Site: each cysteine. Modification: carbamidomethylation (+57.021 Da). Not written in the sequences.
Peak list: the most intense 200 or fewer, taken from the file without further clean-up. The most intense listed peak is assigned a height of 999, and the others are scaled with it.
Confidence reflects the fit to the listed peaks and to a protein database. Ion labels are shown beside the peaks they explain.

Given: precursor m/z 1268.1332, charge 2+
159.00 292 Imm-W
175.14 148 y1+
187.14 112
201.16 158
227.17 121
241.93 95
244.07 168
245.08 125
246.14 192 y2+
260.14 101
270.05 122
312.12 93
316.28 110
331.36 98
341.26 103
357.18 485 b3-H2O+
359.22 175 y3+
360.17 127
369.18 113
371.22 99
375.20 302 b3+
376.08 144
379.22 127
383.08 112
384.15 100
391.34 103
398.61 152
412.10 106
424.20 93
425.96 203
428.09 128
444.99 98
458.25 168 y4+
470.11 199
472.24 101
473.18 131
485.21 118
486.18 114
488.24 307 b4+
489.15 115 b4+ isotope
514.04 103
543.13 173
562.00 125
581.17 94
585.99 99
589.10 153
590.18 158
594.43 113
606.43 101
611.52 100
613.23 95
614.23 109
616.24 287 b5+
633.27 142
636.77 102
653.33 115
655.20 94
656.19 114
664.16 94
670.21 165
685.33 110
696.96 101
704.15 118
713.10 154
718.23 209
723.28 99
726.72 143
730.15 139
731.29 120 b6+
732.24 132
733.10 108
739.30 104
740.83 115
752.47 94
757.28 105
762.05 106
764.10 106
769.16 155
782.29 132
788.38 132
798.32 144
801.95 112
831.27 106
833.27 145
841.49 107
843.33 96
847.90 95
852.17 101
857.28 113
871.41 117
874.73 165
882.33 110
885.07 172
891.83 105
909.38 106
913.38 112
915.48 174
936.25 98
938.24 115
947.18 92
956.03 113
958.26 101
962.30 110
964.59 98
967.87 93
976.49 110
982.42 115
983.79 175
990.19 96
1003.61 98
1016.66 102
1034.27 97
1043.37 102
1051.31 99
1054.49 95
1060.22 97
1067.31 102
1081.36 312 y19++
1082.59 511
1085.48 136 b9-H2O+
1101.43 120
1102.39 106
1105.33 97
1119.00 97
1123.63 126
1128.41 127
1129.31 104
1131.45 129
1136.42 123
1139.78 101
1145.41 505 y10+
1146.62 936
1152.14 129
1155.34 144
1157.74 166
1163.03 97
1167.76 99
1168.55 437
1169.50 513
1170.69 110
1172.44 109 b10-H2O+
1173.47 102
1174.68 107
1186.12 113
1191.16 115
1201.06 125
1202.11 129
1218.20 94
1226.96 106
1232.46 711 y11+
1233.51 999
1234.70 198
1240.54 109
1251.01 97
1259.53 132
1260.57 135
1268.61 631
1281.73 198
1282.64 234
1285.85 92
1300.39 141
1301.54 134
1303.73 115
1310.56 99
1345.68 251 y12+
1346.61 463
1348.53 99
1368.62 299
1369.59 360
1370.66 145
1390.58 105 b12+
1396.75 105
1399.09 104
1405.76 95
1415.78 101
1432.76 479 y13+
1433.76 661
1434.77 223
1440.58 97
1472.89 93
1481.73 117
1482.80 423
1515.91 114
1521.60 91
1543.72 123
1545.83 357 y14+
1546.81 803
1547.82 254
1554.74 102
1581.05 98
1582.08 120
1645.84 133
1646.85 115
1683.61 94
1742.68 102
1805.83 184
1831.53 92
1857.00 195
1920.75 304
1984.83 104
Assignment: TSWLQDCVLSLSPTNDLM[Oxidation]VIAR
Match confidence: 99%
Modified residues: oxidation on M18
Formula: C109H179N29O36S2
Monoisotopic mass: 2534.2509 Da
Precursor error: +0.4 ppm
Bonds covered: 13 of 21
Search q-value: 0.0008
Source protein: Rab3 GTPase-activating protein non-catalytic subunit (RAB3GAP2, Q9H2M9)
Organism: Homo sapiens
Neutral mass: 2534.252 Da
Stretches of unproven order: T1-W3, C7-V8, P13-M18

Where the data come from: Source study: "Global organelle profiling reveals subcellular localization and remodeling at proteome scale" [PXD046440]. Species in the dataset: Homo sapiens and Human coronavirus OC43. Conditions of this sample: strain: HEK293; material: cells. Digestion was done with trypsin. MS2 spectra: HCD, acquired on Orbitrap Fusion Lumos. Expect fragment mass errors of up to 0.5 m/z.